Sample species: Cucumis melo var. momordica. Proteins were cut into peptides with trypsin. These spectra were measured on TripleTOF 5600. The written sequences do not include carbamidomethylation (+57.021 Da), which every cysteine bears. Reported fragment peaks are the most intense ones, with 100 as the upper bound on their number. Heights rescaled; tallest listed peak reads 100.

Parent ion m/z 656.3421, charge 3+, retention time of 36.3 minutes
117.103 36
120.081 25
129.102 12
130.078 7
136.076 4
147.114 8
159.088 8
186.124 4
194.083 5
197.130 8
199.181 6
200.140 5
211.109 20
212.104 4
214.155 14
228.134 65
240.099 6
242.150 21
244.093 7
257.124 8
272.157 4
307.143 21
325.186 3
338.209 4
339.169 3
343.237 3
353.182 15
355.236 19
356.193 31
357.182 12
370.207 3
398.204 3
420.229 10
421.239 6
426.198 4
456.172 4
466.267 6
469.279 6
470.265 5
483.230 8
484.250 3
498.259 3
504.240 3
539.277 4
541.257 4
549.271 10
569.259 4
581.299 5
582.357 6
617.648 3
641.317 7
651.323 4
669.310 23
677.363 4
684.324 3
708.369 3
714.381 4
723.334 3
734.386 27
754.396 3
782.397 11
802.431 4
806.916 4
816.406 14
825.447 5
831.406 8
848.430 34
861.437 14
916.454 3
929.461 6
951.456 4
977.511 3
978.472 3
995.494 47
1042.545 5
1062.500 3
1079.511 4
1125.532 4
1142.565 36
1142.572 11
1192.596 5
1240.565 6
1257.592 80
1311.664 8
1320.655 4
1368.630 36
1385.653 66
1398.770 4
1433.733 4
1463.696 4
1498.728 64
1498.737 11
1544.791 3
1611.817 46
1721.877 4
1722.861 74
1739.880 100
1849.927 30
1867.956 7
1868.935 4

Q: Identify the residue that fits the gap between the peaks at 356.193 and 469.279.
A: A gap of 113.086 fits leucine or isoleucine (L/I), residue mass 113.084.

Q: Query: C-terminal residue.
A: Lysine, K.

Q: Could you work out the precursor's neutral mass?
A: A neutral mass of 1966.004 Da follows from (m/z − 1.00728) × 3.

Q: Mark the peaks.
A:
120.08	Imm-F
129.10	y1-H2O
147.11	y1
186.12	GK internal
200.14	a2
211.11	b2-NH3
214.16	QL-CO internal
228.13	b2
242.15	QL internal
244.09	QD internal
257.12	QQ internal
307.14	y2
339.17	b3-NH3
355.24	QLL internal
356.19	b3
370.21	QQL internal
420.23	y3
469.28	b4
549.27	y4
582.36	b5
677.36	y5
684.32	y11-H2O(2+)
734.39	y6
825.45	b7
831.41	y7-NH3
848.43	y7
861.44	y14-H2O(2+)
978.47	y8-NH3
995.49	y8
1125.53	y9-NH3
1142.57	y9
1240.57	y10-NH3
1257.59	y10
1368.63	y11-NH3
1385.65	y11
1498.74	y12
1611.82	y13
1721.88	y14-H2O
1722.86	y14-NH3
1739.88	y14
1849.93	y15-H2O

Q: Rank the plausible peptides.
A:
1) VQQLLQDFFNGKELCK (near certain, 99%)

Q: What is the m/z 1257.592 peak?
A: The signal at m/z 1257.592 corresponds to y10, namely the last 10 residues (DFFNGKELCK), charge 1+.